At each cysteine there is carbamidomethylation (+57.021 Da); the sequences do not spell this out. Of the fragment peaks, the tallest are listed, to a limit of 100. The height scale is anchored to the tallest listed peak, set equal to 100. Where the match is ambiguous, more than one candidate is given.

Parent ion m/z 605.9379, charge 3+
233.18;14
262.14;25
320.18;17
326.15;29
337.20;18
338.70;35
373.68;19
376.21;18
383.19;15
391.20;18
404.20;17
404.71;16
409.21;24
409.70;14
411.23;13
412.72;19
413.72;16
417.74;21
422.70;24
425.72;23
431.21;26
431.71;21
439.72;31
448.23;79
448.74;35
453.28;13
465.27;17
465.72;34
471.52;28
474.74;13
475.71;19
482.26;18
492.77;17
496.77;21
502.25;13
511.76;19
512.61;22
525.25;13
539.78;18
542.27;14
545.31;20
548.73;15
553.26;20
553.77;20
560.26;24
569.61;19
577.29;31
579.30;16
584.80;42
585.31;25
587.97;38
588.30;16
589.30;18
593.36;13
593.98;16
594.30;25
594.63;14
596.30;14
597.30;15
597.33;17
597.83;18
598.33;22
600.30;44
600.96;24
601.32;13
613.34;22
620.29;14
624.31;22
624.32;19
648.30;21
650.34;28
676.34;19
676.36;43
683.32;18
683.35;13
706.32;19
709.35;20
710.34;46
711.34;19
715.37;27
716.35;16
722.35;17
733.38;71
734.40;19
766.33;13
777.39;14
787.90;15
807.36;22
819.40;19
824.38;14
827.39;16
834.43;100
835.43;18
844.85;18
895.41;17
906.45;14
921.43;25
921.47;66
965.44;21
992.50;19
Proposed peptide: MNHVNNNASTGVNDNSK - 99%
Chemical formula: C70H114N26O29S | Theoretical neutral mass: 1814.7966 Da | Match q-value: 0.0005 | Protein: Manganese resistance protein MNR2 (MNR2, P35724) | Protein's organism: Saccharomyces cerevisiae | Precursor neutral mass: 1814.792 Da | Residues the ladder does not order: M1-H3, N13-K17
Explained peaks: y(5)+ (577.29); y(6)+ (676.36); y(6)++ (338.70); y(7)+ (733.38); y(8)+ (834.43); y(8)++ (417.74); y(9)+ (921.47); y(10)+ (992.50); y(10)++ (496.77); y(11)++ (553.77); b(3)+ (383.19); b(4)+ (482.26); b(5)+ (596.30); b(6)+ (710.34); b(7)+ (824.38); b(8)+ (895.41); b(8)++ (448.23); b(10)++ (542.27); b(12)++ (620.29); y(5)-NH3+ (560.26); y(7)-H2O+ (715.37); b(4)-NH3+ (465.27); b(5)-NH3+ (579.30); b(7)-NH3+ (807.36); p-H2O+++ (600.30); b(6)+ 13C (711.34); y(7)+ 13C (734.40)

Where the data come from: Biological source: Saccharomyces cerevisiae. Vacuoles isolated from stationary-phase yeast cells; label-free LC-MS/MS acquired on Orbitrap Eclipse and timsTOF Pro for cross-validation. Recorded for this sample: strain: BY4741; material: isolated vacuoles; genotype: vps35 deletion; time: stationary phase. The proteins underwent trypsin digestion. Low-resolution MS/MS; allow 0.5 m/z on fragment masses.